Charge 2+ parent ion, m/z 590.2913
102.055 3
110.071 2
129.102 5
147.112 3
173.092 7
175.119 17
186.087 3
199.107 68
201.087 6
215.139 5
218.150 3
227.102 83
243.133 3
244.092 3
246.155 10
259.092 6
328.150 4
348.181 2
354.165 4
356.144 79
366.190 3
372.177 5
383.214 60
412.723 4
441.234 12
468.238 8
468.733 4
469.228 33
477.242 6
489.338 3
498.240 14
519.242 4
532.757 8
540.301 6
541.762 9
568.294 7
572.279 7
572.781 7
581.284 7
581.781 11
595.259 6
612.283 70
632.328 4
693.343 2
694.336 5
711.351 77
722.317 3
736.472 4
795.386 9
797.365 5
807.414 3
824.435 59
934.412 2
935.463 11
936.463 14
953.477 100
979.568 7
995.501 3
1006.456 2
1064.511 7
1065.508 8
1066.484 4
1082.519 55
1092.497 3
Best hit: PEELVNDHAR, 99%
PTMs: none
Molecular formula: C49H78N16O18
Monoisotopic mass: 1178.5680 Da
Error: +0.0 ppm
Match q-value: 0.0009
Neutral mass: 1178.568 Da
Termini: one end was not made by the enzyme
Fragment annotation: y1+ at 175.119 | y2+ at 246.155 | y3+ at 383.214 | y4+ at 498.240 | y5+ at 612.283 | y6+ at 711.351 | y7+ at 824.435 | y7++ at 412.723 | y8+ at 953.477 | y8++ at 477.242 | y9+ at 1082.519 | y9++ at 541.762 | b2+ at 227.102 | b3+ at 356.144 | b4+ at 469.228 | b5+ at 568.294 | b7+ at 797.365 | y3-NH3+ at 366.190 | y5-NH3+ at 595.259 | y6-H2O+ at 693.343 | y7-NH3+ at 807.414 | y8-H2O+ at 935.463 | y8-H2O++ at 468.238 | y8-NH3++ at 468.733 | y9-H2O+ at 1064.511 | y9-H2O++ at 532.757 | a2+ at 199.107 | a3+ at 328.150 | a4+ at 441.234 | a5+ at 540.301 | precursor-H2O++ at 581.284 | precursor-NH3++ at 581.781 | internal EL-CO at 215.139 | internal EL at 243.133 | internal EE at 259.092 | internal EEL-H2O at 354.165 | internal EEL at 372.177 | imm E at 102.055 | imm H at 110.071 | y9-H2O+ M+1 at 1065.508

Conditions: Material from Homo sapiens was analysed. Experimental condition: material: sperm; extract: acid-extracted protamines, gel bands of protamine 1 and 2. The proteins had been digested by trypsin. Spectra were acquired on Orbitrap Fusion Lumos.